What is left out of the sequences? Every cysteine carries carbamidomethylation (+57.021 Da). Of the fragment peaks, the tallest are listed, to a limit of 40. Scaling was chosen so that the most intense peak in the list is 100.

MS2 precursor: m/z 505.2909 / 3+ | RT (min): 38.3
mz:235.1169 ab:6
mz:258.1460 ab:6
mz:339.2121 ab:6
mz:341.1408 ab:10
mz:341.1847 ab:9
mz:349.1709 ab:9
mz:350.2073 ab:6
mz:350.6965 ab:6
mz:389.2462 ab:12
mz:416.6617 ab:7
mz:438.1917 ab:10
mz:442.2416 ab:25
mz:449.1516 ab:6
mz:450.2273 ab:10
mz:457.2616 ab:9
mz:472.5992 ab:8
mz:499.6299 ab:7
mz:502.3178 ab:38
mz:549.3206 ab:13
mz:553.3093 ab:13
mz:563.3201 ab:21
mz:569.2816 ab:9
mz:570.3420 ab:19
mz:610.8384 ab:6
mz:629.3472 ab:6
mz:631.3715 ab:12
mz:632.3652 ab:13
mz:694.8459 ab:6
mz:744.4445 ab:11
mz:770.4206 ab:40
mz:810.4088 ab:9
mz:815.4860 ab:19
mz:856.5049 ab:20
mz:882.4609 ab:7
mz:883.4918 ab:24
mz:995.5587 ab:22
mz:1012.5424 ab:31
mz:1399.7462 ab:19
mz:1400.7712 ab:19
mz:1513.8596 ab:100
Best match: IGRDKEALEIIEK
Certainty: 99%
Also possible: nothing close
Theoretical neutral mass: 1512.8512 Da
Mass error: -0.2 ppm
Cleavages seen: 8 of 12
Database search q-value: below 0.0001
Source protein: YaiO beta-barrel domain-containing protein (Fjoh_3923, A5FCY8)
Precursor neutral mass: 1512.851 Da
Ions assigned: 258.1460 y2-H2O; 341.1847 b6-H2O²⁺; 389.2462 y3; 442.2416 b4; 502.3178 y4; 553.3093 b5-NH3; 563.3201 b10²⁺; 570.3420 b5; 631.3715 y5; 744.4445 y6; 770.4206 b7; 815.4860 y7; 883.4918 b8; 1012.5424 b9; 1400.7712 y12; 1513.8596 parent

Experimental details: organism=Flavobacterium johnsoniae. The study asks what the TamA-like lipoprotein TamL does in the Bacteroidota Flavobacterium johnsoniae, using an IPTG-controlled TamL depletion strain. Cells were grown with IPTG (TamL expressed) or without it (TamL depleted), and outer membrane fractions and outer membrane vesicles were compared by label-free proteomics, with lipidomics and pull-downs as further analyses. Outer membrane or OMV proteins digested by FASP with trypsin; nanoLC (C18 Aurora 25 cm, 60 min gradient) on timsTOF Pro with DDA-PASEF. The protease used was trypsin. For these measurements the instrument was timsTOF Pro.